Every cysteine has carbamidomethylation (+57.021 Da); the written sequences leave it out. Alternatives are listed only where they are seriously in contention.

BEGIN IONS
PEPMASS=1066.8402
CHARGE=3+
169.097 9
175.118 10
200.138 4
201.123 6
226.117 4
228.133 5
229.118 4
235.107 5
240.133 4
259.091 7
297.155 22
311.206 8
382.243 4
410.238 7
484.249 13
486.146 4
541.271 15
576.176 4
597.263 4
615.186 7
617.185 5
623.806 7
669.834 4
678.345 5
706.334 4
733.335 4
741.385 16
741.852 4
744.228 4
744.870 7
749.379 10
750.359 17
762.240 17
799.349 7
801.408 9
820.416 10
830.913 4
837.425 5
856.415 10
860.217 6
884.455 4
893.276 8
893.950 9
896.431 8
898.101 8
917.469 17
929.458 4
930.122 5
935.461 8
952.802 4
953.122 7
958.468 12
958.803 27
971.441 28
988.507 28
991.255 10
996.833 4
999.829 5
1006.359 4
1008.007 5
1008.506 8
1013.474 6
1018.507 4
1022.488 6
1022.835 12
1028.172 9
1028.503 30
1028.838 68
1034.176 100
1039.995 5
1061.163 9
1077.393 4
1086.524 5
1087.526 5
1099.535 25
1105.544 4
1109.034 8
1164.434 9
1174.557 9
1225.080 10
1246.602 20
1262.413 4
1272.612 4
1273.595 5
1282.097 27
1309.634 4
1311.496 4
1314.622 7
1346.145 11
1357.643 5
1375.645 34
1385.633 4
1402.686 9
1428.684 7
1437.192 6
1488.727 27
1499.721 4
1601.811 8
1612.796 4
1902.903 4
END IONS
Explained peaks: y1 = 175.118, a2 = 200.138, int SI = 201.123, b2 = 228.133, int DI = 229.118, b3-H3PO4 = 297.155, b4-H3PO4 = 410.238, y4 = 484.249, y5 = 541.271, y11^2 = 623.806, y7 = 741.385, y13^2 = 744.870, b6 = 750.359, b14^2 = 799.349, y14^2 = 801.408, y8 = 856.415, b8-H3PO4 = 884.455, y16^2 = 893.950, y25^3 = 935.461, y9 = 971.441, y18^2 = 1008.007, y18^2+i = 1008.506, prec-H3PO4^3 = 1034.176, prec-NH3^3 = 1061.163, b10-H3PO4 = 1086.524, b10-H3PO4+i = 1087.526, y10 = 1099.535, y20^2 = 1109.034, y21^2 = 1174.557, y22^2 = 1225.080, y11 = 1246.602, y23-NH3^2 = 1273.595, y23^2 = 1282.097, b12-H3PO4 = 1314.622, y24^2 = 1346.145, y12-H2O = 1357.643, y12 = 1375.645, y25^2 = 1402.686, b13-H3PO4 = 1428.684, y26-H3PO4^2 = 1437.192, y13 = 1488.727, b14-H3PO4 = 1499.721, y14 = 1601.811, b15-H3PO4 = 1612.796
Best hit: NLS[Phospho]LKNTMSDIDNALLEFKDDSIGPPDR
Confidence in the match: very high, 99%
Molecular formula: C133H217N36O51PS; Matched intensity: 55%; Bond coverage: 20 of 27; Precursor neutral mass: 3197.499 Da

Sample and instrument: Species listed for the study: Saccharomyces cerevisiae and Homo sapiens. Experimental condition: extract: phosphopeptides (Fe(III)-IMAC enrichment). The data come from Orbitrap Fusion Lumos.